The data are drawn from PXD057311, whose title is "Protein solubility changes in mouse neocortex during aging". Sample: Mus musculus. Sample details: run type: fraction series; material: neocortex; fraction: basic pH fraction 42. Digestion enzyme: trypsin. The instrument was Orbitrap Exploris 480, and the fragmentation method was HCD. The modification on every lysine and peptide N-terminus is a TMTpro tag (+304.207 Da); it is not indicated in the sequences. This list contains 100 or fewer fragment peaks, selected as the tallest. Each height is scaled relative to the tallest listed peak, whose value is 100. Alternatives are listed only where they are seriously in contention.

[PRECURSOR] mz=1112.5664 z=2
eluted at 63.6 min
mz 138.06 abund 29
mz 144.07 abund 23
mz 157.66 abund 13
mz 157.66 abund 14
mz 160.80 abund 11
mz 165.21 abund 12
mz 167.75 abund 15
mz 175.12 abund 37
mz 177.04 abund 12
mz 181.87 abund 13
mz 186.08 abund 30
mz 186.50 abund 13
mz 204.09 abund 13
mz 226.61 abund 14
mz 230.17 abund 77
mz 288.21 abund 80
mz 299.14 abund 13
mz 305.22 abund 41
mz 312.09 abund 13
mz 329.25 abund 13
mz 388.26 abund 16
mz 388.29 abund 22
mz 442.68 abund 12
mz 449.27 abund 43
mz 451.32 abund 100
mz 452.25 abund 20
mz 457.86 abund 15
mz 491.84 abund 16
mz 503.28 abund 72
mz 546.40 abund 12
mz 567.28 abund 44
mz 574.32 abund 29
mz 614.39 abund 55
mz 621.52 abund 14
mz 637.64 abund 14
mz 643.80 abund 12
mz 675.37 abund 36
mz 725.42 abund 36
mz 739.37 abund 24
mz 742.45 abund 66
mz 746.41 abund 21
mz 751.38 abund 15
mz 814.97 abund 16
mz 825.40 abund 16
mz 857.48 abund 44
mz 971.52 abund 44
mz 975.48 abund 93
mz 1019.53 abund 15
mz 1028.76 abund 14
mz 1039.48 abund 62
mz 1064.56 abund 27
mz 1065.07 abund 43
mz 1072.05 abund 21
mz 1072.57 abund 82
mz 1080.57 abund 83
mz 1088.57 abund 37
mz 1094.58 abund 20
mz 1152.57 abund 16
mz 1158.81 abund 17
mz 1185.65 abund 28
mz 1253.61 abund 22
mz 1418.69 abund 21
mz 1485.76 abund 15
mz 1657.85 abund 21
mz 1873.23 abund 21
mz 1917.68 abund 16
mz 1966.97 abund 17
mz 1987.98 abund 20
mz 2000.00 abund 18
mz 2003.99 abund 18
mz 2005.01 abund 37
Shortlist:
1. M(+15.99)DATANDITNDQYK, confident, 99%
Modifications: oxidation on M1 | Formula: C81[13C]14H152N20[15N]4O34S | Calculated monoisotopic mass: 2223.0975 Da | Precursor mass error: +9.3 ppm | Bonds covered: 10 of 13 | From protein: Protein disulfide-isomerase A4 (Pdia4, P08003) | Residues: 576-589 | Stretches of unproven order: A3-T4, A5-D7
Ion assignments: [(305.22, "cleaved tag"), (451.32, "y1"), (452.25, "b1"), (503.28, "b2-CH4SO"), (567.28, "b2"), (574.32, "b3-CH4SO"), (614.39, "y2"), (675.37, "b4-CH4SO"), (725.42, "y3-NH3"), (739.37, "b4"), (742.45, "y3"), (746.41, "b5-CH4SO"), (857.48, "y4"), (971.52, "y5"), (975.48, "b7-CH4SO"), (1039.48, "b7"), (1072.57, "y6"), (1080.57, "prec-CH4SO^2"), (1088.57, "b8-CH4SO"), (1152.57, "b8"), (1185.65, "y7"), (1253.61, "b9"), (1418.69, "b11-CH4SO"), (1485.76, "y10"), (1657.85, "y12")]